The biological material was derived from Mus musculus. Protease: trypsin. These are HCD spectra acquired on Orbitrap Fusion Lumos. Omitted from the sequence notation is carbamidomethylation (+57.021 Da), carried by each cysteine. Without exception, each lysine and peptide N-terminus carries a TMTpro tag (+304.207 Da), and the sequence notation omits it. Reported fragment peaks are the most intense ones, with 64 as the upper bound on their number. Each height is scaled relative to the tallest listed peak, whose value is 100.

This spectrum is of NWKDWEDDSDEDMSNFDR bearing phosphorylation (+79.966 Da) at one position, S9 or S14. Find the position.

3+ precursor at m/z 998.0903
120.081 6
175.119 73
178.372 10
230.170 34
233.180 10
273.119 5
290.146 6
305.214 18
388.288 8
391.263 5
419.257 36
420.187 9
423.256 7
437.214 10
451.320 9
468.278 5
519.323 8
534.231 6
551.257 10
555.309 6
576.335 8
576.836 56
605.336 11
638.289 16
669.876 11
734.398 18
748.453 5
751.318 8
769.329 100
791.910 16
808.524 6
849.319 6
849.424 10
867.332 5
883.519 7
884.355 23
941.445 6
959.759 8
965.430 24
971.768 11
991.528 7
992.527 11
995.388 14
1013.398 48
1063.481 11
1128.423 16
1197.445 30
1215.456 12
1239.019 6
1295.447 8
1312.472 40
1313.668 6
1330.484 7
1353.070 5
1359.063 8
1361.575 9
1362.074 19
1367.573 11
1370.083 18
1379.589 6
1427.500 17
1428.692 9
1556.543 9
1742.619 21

For y6 at 769.329, y7 at 884.355 and y8 at 1013.398, S9 gives a match and placement on S14 gives none. Assigned site S9: NWKDWEDDS[Phospho]DEDMSNFDR.

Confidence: 99%
Matched peaks:
mz,ion
769.33,y6
175.12,y1
576.84,b4^2
1013.40,y8
1312.47,y11-98
419.26,b1
1197.45,y10-98
965.43,precursor-98^3
884.36,y7
1742.62,y14-98
305.21,tag ion
734.40,b6^2
1427.50,y12-98
1128.42,y9
791.91,b7^2
638.29,y5
995.39,y8-18
1063.48,b12-98^2
605.34,b2
669.88,b5^2
849.42,b8^2
551.26,y4
437.21,y3
1556.54,y13-98
420.19,y3-17
751.32,y6-18
519.32,b3^2
534.23,y4-17
120.08,F immonium
290.15,y2
941.45,b10-98^2
867.33,y7-17
391.26,a1
273.12,y2-17